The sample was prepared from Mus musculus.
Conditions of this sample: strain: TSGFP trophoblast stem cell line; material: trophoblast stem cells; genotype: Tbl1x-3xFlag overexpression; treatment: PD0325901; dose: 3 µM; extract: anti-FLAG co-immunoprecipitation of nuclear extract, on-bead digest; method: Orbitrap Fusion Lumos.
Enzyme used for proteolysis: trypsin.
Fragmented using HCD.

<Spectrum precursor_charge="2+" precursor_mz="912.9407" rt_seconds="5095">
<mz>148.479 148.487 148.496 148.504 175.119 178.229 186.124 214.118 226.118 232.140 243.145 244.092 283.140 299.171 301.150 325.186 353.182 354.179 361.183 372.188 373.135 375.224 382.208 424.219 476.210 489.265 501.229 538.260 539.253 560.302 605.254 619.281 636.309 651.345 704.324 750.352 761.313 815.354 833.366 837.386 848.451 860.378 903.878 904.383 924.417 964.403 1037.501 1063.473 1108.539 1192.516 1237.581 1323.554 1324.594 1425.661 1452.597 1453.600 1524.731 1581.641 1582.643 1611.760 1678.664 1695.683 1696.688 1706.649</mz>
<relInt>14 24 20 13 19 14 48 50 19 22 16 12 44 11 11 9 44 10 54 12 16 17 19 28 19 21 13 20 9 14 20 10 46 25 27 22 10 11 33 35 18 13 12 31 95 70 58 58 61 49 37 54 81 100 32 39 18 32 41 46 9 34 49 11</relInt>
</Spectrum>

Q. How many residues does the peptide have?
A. Number of residues: 17.

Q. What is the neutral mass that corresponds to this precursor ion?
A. 1823.867 Da. Working: subtract the proton mass 1.00728 from the m/z, then multiply by 2.

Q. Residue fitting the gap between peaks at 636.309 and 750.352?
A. The spacing comes out at 114.043. That corresponds to asparagine (N), residue mass 114.043.

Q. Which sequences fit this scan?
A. NVSVTSEALSSNPSYNR (0.99)

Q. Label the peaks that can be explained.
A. y1 175.119, a2 186.124, b2 214.118, b3-H2O 283.140, b3 301.150, b4-H2O 382.208, y4 539.253, y5-NH3 619.281, y5 636.309, y13-H2O++ 704.324, y6 750.352, y7 837.386, y8 924.417, y9 1037.501, y10 1108.539, y11 1237.581, y13 1425.661, y14 1524.731, y15 1611.760
Further peaks fit a co-eluting peptide: KNEEMEVMEVEDEGR, 2+, precursor 912.39. Ions: y2 232.140, b2 243.145, y3 361.183, b3 372.188, y4 476.210, b4 501.229, y5 605.254, b6 761.313, y7 833.366, b7 860.378, y8 964.403, y9 1063.473, y10 1192.516, y11 1323.554, y12 1452.597, y13 1581.641, y14 1695.683